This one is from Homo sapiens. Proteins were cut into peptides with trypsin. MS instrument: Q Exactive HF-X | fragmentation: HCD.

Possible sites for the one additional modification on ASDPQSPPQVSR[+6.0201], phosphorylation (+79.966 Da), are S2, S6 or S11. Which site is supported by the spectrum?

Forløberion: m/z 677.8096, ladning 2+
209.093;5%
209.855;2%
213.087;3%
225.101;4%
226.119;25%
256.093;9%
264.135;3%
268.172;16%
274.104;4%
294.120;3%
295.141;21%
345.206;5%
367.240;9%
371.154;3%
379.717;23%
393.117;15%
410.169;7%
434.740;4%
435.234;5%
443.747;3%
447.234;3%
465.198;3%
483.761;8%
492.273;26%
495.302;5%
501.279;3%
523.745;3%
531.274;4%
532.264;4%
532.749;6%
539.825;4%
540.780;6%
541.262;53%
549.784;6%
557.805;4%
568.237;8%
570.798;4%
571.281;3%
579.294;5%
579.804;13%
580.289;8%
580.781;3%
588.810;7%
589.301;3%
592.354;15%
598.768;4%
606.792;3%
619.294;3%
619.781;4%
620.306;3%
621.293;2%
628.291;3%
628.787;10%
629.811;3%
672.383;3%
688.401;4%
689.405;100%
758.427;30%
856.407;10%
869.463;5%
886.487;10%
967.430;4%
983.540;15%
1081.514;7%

The modification resides on S6; written in full, ASDPQS[+79.9663]PPQVSR[+6.0201]. The ion evidence from y9 2+ at 541.262, y7 at 856.407 and y9 at 1081.514 matches a modified S6 and not a modification on S2. Ion evidence (y2 at 268.172, y5 at 592.354 and y6 at 689.405) fits S6, not S11.

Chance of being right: 0.99
Peak annotations:
213.087,int DP
226.119,int PQ
256.093,b3-H2O
268.172,y2
274.104,b3
345.206,y6 2+
367.240,y3
371.154,b4
379.717,y7-H3PO4 2+
393.117,int PQS[+79.9663]
443.747,y8-H3PO4 2+
492.273,y9-H3PO4 2+
495.302,y4
532.749,y9-NH3 2+
541.262,y9 2+
549.784,y10-H3PO4 2+
568.237,b6-H3PO4
592.354,y5
598.768,y10 2+
672.383,y6-NH3
689.405,y6
758.427,y7-H3PO4
856.407,y7
886.487,y8-H3PO4
967.430,y8-NH3
983.540,y9-H3PO4
1081.514,y9